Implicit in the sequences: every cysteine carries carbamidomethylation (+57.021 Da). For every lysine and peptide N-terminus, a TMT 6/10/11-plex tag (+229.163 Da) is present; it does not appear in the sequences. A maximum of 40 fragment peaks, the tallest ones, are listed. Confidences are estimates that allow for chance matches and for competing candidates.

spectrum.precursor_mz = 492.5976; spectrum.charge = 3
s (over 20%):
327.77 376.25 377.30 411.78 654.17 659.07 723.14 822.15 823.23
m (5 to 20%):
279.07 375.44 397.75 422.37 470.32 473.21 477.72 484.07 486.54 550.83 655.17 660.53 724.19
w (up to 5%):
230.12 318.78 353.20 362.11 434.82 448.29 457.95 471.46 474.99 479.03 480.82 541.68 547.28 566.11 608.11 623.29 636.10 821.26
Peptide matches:
1. NYTDVYDK: 0.98
PTMs: only the fixed ones; Calculated monoisotopic mass: 1474.7710 Da; Error: +0.0 ppm; Intensity explained: 78%; Bond coverage: 4 of 7
Peak labels:
b5++	411.78
b5	822.15
y3++	327.77
y1	376.25
y3	654.17
b4	723.14
b5 M+1	823.23
b7++	550.83
b6-H2O++	484.07
y3 M+1	655.17
precursor-H2O+++	486.54
b4 M+1	724.19
y2-H2O	473.21
a2	479.03
y5++	434.82
b4++	362.11
b3	608.11
y3-H2O	636.10

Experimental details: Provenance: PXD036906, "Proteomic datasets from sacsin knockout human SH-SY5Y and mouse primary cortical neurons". The material is from Mus musculus. Proteins were cut into peptides with trypsin. The data were collected using CID fragmentation. Fragment masses are of low resolution, good to about 0.5 m/z.